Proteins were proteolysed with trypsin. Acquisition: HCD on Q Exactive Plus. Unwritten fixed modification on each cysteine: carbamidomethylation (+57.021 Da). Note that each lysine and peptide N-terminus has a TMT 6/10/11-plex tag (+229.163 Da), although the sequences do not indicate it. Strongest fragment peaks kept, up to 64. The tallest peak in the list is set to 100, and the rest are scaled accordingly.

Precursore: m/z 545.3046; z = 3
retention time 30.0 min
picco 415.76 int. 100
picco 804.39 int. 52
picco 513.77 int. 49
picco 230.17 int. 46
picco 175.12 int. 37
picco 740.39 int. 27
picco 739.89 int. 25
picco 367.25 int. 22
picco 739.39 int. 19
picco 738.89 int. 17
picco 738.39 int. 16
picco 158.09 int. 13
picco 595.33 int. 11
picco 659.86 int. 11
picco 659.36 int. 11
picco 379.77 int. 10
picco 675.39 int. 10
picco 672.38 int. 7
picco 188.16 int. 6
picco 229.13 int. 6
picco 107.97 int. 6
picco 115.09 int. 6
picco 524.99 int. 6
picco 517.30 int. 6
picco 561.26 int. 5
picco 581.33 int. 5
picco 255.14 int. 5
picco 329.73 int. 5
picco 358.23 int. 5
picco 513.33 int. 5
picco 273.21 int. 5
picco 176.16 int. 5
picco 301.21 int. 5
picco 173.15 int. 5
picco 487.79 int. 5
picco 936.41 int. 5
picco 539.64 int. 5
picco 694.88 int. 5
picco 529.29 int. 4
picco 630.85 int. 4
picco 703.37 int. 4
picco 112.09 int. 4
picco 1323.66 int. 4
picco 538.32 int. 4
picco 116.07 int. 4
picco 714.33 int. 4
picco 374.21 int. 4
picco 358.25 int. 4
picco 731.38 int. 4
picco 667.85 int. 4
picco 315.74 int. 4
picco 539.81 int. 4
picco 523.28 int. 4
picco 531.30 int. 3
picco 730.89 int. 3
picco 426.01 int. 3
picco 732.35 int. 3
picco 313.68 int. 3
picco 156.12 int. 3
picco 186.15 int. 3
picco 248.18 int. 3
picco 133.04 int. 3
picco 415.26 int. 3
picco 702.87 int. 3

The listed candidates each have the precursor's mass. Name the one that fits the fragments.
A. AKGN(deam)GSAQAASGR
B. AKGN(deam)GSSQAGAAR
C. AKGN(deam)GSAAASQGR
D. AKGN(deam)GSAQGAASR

B, AKGN(deam)GSSQAGAAR.

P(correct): 99%
Ion assignments:
112.09  immonium R-NH3
158.09  y1-NH3
175.12  y1
229.13  y2-NH3
230.17  tag ion
273.21  a1
301.21  b1
329.73  b2^2
358.25  b3^2
374.21  y4
415.76  b4^2
487.79  b6^2
531.30  b7^2
539.64  prec-NH3^3
595.33  b8^2
630.85  b9^2
659.36  b10^2
659.86  b10^2 isotope
694.88  b11^2
804.39  y9